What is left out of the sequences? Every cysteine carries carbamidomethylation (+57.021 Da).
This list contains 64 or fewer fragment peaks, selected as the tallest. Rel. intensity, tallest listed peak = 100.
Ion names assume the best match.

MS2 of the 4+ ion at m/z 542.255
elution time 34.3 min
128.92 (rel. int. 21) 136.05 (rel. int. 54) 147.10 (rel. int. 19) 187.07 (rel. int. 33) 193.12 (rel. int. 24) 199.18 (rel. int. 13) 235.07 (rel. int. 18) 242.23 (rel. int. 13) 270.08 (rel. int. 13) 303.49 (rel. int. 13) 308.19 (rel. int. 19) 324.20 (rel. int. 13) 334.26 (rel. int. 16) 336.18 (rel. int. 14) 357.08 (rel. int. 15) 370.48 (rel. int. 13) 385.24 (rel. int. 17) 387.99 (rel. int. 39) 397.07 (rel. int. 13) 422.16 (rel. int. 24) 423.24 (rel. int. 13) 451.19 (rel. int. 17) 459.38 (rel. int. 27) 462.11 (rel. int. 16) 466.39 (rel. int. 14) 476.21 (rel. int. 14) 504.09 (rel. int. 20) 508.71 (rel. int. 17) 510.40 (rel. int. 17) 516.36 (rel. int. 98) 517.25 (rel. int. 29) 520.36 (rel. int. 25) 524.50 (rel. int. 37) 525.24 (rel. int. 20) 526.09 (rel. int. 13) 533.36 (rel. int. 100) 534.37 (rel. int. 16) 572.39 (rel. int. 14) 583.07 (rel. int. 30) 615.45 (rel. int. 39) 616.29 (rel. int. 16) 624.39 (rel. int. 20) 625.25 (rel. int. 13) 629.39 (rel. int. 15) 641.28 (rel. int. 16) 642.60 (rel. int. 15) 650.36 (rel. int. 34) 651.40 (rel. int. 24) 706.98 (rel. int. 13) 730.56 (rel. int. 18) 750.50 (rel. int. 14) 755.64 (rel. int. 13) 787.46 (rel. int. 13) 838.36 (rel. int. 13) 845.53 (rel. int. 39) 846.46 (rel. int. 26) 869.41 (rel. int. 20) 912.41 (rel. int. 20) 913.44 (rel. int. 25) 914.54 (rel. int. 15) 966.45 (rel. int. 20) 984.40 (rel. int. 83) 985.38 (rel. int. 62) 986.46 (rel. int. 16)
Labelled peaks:
* 147.10 = y_1 +K
* 459.38 = y_4 +GVR
* 516.36 = y_5 +G
* 615.45 = y_6 +V
* 730.56 = y_7 +D
* 845.53 = y_8 +D
* 533.36 = y_10^2 +GY
* 583.07 = y_11^2 +V
* 869.41 = b_7-H2O
* 984.40 = b_8-H2O
* 136.05 = immonium Y
* 517.25 = y_5 13C
* 616.29 = y_6 13C
* 846.46 = y_8 13C
* 985.38 = b_8-H2O 13C
Peptide call: EDEERLDDVGYDDVGGVRK
Estimated probability: 99%
Other contenders: none in contention
Molecular formula: C89H140N26O37; Calculated mass: 2164.9873 Da; Explained intensity: 43%; Backbone bonds with an ion: 8 of 18; Precursor neutral mass: 2164.991 Da; Order not fixed by the main ion series: E1-D8, G10-Y11, G16-R18

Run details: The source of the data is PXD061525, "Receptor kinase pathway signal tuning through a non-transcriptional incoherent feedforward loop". The material is from Arabidopsis thaliana. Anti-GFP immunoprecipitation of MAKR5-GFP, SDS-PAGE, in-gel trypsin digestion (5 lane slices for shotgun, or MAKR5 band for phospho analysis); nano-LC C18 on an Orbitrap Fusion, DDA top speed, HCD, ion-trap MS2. The proteins had been digested by trypsin. Mass spectrometer: Orbitrap Fusion. MS2 resolution: low (0.5 m/z tolerance).